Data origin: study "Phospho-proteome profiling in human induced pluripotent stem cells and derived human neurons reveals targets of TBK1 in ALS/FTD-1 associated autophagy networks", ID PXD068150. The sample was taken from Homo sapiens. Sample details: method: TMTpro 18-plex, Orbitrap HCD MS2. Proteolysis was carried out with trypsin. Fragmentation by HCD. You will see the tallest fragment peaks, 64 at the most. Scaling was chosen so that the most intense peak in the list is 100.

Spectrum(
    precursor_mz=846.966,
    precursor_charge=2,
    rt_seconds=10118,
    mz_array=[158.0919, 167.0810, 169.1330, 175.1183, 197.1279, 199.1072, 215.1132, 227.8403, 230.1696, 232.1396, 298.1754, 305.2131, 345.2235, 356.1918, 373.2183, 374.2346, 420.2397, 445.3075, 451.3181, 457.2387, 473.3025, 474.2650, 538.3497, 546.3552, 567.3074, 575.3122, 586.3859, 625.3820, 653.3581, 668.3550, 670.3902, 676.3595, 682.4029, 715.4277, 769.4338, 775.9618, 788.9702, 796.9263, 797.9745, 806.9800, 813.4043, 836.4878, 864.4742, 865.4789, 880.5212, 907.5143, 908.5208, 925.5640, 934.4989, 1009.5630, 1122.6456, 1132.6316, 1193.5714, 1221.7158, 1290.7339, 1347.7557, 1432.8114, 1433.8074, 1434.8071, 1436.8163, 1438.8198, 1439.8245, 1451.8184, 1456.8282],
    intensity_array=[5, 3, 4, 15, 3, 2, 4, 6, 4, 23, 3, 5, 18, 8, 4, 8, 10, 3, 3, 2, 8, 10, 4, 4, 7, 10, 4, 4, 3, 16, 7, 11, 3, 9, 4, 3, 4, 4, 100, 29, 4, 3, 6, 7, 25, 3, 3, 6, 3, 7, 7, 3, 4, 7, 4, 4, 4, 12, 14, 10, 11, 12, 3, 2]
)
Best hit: (tmtpro)-S(ph)VIEPLPVTPTR 99%
Formula: C67[13C]7H127N16[15N]2O24P | Theoretical neutral mass: 1691.9184 Da | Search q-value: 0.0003 | Protein match: Serine/threonine-protein kinase PAK 1 (PAK1, Q13153)
Ion assignments: 175.1183 = y1 | 373.2183 = y3 | 474.2650 = y4 | 670.3902 = y6 | 880.5212 = y8 | 1009.5630 = y9 | 1122.6456 = y10 | 1221.7158 = y11 | 813.4043 = b4 | 158.0919 = y1-NH3 | 356.1918 = y3-NH3 | 457.2387 = y4-NH3 | 653.3581 = y6-NH3 | 473.3025 = b2-H3PO4 | 586.3859 = b3-H3PO4 | 715.4277 = b4-H3PO4 | 925.5640 = b6-H3PO4 | 797.9745 = precursor-H3PO4 2+ | 169.1330 = internal-PV-CO | 197.1279 = internal-PV | 199.1072 = internal-TP | 298.1754 = internal-PVT | 305.2131 = cleaved tag